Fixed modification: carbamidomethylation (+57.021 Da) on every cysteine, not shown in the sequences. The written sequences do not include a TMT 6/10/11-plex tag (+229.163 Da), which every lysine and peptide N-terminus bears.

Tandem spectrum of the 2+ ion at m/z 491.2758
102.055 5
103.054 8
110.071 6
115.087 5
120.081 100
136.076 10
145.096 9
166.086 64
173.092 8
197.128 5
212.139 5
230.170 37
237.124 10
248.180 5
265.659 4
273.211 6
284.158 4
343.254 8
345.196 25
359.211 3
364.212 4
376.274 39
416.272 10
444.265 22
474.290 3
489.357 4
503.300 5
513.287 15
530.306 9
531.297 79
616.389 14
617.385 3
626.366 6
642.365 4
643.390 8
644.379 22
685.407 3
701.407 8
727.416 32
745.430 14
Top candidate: DVSLTAF 99%
Modified residues: only the fixed ones; Formula: C42[13C]4H73N8[15N]O14; Calculated mass: 980.5382 Da; Precursor error: -1.1 ppm; Intensity explained: 75%; Cleavages seen: 6 of 6; Measured neutral mass: 980.537 Da; Cleavage: one end was not made by the enzyme; Order not fixed by the main ion series: none
Interpreted peaks: 120.08 (imm F) | 145.10 (internal TA-CO) | 166.09 (y1) | 173.09 (internal TA) | 230.17 (intact tag) | 237.12 (y2) | 345.20 (b1) | 416.27 (a2) | 444.27 (b2) | 503.30 (a3) | 513.29 (b3-H2O) | 531.30 (b3) | 616.39 (a4) | 626.37 (b4-H2O) | 644.38 (b4) | 727.42 (b5-H2O) | 745.43 (b5)

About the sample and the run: Taxonomy: Bos taurus. Plasma proteins reduced (DTT), alkylated (IAA), acetone-precipitated, trypsin-digested, TMT 10plex labelled with a pooled internal standard (126); nano-LC C18 120 min gradient, Q Exactive Plus, positive mode, DDA Top8, HCD. Digestion: trypsin. Data acquired on Q Exactive Plus.